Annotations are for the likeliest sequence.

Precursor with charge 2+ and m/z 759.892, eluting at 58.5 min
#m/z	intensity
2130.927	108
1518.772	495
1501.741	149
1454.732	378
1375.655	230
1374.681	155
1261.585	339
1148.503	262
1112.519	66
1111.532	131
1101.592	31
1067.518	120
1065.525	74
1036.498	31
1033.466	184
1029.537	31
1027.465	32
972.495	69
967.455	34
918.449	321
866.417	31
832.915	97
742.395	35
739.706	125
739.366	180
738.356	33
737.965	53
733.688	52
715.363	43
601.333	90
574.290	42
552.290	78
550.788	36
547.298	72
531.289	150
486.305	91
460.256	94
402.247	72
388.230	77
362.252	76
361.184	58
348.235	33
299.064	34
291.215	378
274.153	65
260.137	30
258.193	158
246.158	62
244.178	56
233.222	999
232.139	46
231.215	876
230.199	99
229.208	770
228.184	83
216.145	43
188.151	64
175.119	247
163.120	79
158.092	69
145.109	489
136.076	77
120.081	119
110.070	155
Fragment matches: y1 +R at 175.119 | y2 +G at 232.139 | y5 +LAM at 547.298 | y9 at 918.449 | y10 +D at 1033.466 | y11 +D at 1148.503 | y12 +I at 1261.585 | b1 +(itraq4)-I at 258.193 | b3 +ID at 486.305 | b4 +D at 601.333 | b6 +GG at 715.363 | y1-NH3 at 158.092 | a1 at 230.199 | precursor at 1518.772 | tag ion at 145.109
Peptide: (itraq4)-IIDDGGQELAMGR
Confidence: 99%
Mods: an iTRAQ 4-plex tag on the N-terminus
Chemical formula: C60[13C]3H107N18[15N]O22S
Explained intensity: 30%
Bond coverage: 8 of 12
Neutral mass: 1517.769 Da

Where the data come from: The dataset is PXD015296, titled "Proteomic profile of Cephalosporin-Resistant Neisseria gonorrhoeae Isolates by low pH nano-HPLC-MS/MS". Sample species: Neisseria gonorrhoeae. Cells grown 20 h on GC agar, lysed in urea/SDS with sonication, reduced, alkylated, acetone-precipitated, trypsin-digested, iTRAQ 4plex labelled and pooled; high-pH RP fractionation into 12 fractions; nano-LC C18 on Q Exactive. Digestion was done with trypsin. Tandem mass spectra were obtained on Q Exactive.